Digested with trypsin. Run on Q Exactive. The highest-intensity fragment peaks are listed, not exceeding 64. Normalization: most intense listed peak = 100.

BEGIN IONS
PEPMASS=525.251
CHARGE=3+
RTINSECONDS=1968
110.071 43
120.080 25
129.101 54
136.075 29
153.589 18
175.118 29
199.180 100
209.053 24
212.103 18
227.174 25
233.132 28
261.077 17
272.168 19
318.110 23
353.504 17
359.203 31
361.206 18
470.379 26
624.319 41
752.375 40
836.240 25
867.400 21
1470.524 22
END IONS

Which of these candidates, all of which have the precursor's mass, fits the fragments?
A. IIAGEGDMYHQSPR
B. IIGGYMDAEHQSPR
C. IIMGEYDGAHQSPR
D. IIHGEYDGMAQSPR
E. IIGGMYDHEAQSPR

Choice C (IIMGEYDGAHQSPR).

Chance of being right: 99%
Fragment ions: {"y1 +R": 175.118, "y2 +P": 272.168, "y3 +S": 359.203, "y5 +HQ": 624.319, "y7 +GA": 752.375, "y8 +D": 867.400, "b2 +II": 227.174, "a2": 199.180, "internal MGE": 318.110, "Imm-H": 110.071, "Imm-Y": 136.075}